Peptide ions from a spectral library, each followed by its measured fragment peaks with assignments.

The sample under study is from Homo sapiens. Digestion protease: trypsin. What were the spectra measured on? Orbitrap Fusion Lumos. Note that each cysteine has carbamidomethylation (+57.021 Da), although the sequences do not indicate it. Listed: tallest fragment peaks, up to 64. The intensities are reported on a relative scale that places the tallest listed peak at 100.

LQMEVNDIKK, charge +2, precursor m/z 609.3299
129.101 48 y1-H2O
130.085 17 y1-NH3
131.117 29
147.112 39 y1
149.152 42
149.160 30
169.132 60
175.118 28
198.086 13
217.135 65
225.122 26 b2-NH3
226.081 22
227.064 14
234.144 13
242.148 59 b2
244.090 17
244.165 12
245.131 13
248.159 12
260.106 12
260.196 13
275.207 16 y2
356.106 20
358.248 10
373.131 22
373.182 10 b3
454.299 72
477.253 11
477.754 33
489.254 31
500.280 10
527.289 28
541.332 16
543.774 20 y9-H2O^2
544.274 30 y9-NH3^2
552.779 13 y9^2
560.290 46
579.839 28
580.333 18
599.779 58
617.364 10 y5
631.328 41
640.255 15
643.381 10
654.328 10
680.386 13
716.417 23 y6
730.407 31
745.369 98
755.372 17
827.439 12 y7-H2O
843.449 30
844.448 87
902.438 26
954.487 21
955.483 35
971.507 24
972.508 66
973.486 63
976.503 100 y8
1087.532 14 y9-NH3
1088.503 17
1089.502 17
1103.549 15
Est. probability: 0.99

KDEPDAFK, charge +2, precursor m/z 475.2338
104.053 5
110.071 24
120.080 11 immonium F
129.102 44 y1-H2O
130.086 16 y1-NH3
147.112 29 y1
147.123 5
166.060 7
171.339 5
173.128 11
175.119 22
178.219 10
195.087 12
211.120 8
222.086 6
226.511 6
230.114 7
239.113 50
244.127 7 b2
356.699 33
358.161 9
365.218 9 y3
376.171 12
393.190 11
425.227 17
444.292 20
457.240 8
464.230 13
466.707 18
575.334 36
577.297 24 y5
656.303 6
688.326 7 y6-H2O
706.344 7 y6
712.392 100
748.380 6
821.367 33 y7
905.881 6
Est. probability: 0.99

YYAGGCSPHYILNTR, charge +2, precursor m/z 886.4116
146.813 6
147.112 7
158.751 7
175.119 11 y1
178.215 45
207.403 7
235.118 8 PH internal
258.093 10
258.275 8
275.081 9 GGC internal
292.127 9 YAG internal
299.138 68 a2
327.134 35 b2
390.210 18 y3
458.752 11 y7^2
503.292 45 y4
517.281 38
616.377 40 y5
631.315 9
659.327 12 y11^2
674.945 8
687.831 28 y12^2
723.351 63 y13^2
724.557 8
779.435 38 y6
804.874 17 y14^2
868.438 12
877.405 11 parent-H2O^2
916.494 17 y7
965.393 12 a9
993.390 16 b9
1013.550 100 y8
1100.584 37 y9
1128.461 16 a10
1156.443 15 b10
1260.630 13 y10
1261.617 13
1317.640 33 y11
1374.660 50 y12
1445.694 58 y13
Est. probability: 0.99

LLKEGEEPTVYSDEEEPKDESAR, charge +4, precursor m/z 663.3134
171.112 11 PT-CO internal
173.127 7
175.118 9 y1
181.096 9 PT-H2O internal
198.086 10
199.108 6 PT internal
199.179 27 a2
223.106 7 y4-NH3^2
223.154 5
227.175 9 b2
234.123 8
245.075 6 DE internal
251.149 22
297.153 10
331.199 7
401.704 15 y7^2
461.152 6 SDEE internal
462.230 13 y4
484.309 7 b4
490.257 10 b9-H2O^2
525.792 9
549.312 10
555.243 6
573.249 16
577.254 14 y5
586.266 9 y10-H2O^2
595.269 17 y10^2
599.302 7
617.945 9 y16^3
618.279 14 y16^3+i
652.780 22 y11^2
654.334 7
654.822 12
670.390 6
686.329 7
696.298 68 y12^2
769.316 7 y13-NH3^2
771.351 10
777.828 100 y13^2
781.406 6 b7-H2O
799.417 23 b7
802.402 70 y7
803.026 7
827.361 29 y14^2
877.884 18 y15^2
882.883 9
917.411 6 y16-H2O^2
924.563 7
926.416 11 y16^2
931.444 20 y8
932.432 7
979.508 16 b9-H2O
997.517 16 b9
1023.621 18
1024.646 6
1060.490 14 y9
1061.481 8
1074.441 25
1075.442 26 y19-NH3^2
1076.460 9
1084.480 7
1085.523 6
1189.531 11 y10
1391.578 11 y12
Est. probability: 0.99

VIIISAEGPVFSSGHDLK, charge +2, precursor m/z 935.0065
149.113 9
149.125 33
149.162 31
149.172 13
159.091 7
173.128 8 IS-CO internal
185.164 50 a2
199.179 14 II-CO internal
201.123 10 IS internal
213.159 100 b2
227.174 13 II internal
251.105 8
326.244 78 b3
353.218 12
375.221 10 y3
439.322 12 b4
466.302 18
656.339 16 y6
743.368 23 y7
827.351 10
884.391 10
890.434 29 y8
919.425 14
921.441 18
947.408 13
948.412 16
1086.555 63 y10
1143.579 98 y11
1192.616 13
1254.605 14 y12-H2O
1272.624 55 y12
1284.583 12
1334.249 9
1343.653 45 y13
1430.685 84 y14
1485.964 10
1543.767 45 y15
1544.791 20
Est. probability: 0.99